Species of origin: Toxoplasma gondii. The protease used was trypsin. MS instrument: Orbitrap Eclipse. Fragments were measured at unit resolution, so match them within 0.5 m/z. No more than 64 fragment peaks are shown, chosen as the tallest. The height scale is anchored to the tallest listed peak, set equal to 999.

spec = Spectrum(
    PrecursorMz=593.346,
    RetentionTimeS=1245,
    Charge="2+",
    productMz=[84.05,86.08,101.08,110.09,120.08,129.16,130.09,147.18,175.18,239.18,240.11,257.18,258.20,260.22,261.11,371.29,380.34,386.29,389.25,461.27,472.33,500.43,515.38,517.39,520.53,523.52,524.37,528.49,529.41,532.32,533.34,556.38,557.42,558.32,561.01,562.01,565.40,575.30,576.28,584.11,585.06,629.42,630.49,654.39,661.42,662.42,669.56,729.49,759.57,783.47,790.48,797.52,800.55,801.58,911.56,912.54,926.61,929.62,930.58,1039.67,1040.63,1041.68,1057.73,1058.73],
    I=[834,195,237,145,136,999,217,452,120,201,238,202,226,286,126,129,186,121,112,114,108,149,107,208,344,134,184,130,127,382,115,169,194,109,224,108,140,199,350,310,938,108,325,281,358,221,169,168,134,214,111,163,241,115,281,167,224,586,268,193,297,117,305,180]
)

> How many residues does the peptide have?
It contains 10 residues.

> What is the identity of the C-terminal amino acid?
K (lysine).

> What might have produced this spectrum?
KQEAVIQELK, probability 99%

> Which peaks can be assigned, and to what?
86.08 imm L/I, 129.16 y_1-H2O, 147.18 y_1, 239.18 b_2-H2O, 257.18 b_2, 260.22 y_2, 371.29 y_3-H2O, 386.29 b_3, 389.25 y_3, 517.39 y_4, 520.53 b_9^2+ or y_9-H2O^2+, 556.38 b_5, 584.11 precursor-H2O^2+, 630.49 y_5, 669.56 b_6, 729.49 y_6, 797.52 b_7, 800.55 y_7, 801.58 y_7 13C, 911.56 y_8-H2O, 926.61 b_8, 929.62 y_8, 930.58 y_8 13C, 1039.67 b_9, 1040.63 y_9-NH3, 1041.68 y_9-NH3 13C, 1057.73 y_9, 1058.73 y_9 13C

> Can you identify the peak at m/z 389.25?
That peak, m/z 389.25, is y_3: the last 3 residues (ELK), charge 1+.

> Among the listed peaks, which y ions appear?
y1, y2, y3, y4, y5, y6, y7, y8 and y9.

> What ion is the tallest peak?
At m/z 129.16 the ion is y_1-H2O, which denotes the last residue (K), charge 1+ after loss of water.

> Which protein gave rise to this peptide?
Microneme protein MIC10 (MIC10, A0A125YLT9), residues 109 to 118.